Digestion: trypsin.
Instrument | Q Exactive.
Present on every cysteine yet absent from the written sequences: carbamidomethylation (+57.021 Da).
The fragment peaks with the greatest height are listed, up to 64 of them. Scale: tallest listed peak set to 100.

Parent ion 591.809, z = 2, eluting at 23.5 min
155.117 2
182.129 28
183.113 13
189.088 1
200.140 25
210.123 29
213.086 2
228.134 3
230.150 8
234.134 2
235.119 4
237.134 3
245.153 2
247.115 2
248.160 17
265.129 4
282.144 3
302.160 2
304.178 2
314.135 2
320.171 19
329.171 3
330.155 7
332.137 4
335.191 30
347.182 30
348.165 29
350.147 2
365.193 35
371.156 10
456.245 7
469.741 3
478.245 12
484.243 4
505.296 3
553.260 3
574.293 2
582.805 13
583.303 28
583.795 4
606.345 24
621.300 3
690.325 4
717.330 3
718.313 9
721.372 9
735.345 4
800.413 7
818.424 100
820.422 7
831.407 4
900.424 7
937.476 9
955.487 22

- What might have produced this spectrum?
  QVHPDTGISTK
Assignment confidence: 0.99

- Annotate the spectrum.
  248.16 = y2 | 335.19 = y3 | 505.30 = y5 | 606.35 = y6 | 721.37 = y7 | 818.42 = y8 | 955.49 = y9 | 478.25 = y9++ | 228.13 = b2 | 365.19 = b3 | 735.35 = b7 | 230.15 = y2-H2O | 800.41 = y8-H2O | 937.48 = y9-H2O | 210.12 = b2-H2O | 347.18 = b3-H2O | 348.17 = b3-NH3 | 717.33 = b7-H2O | 718.31 = b7-NH3 | 200.14 = a2 | 582.81 = p-H2O++ | 189.09 = internal ST | 213.09 = internal PD | 235.12 = internal HP | 237.13 = internal VH | 314.14 = internal PDT | 350.15 = internal HPD | 371.16 = internal PDTG | 484.24 = internal PDTGI

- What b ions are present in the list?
  b2, b3 and b7.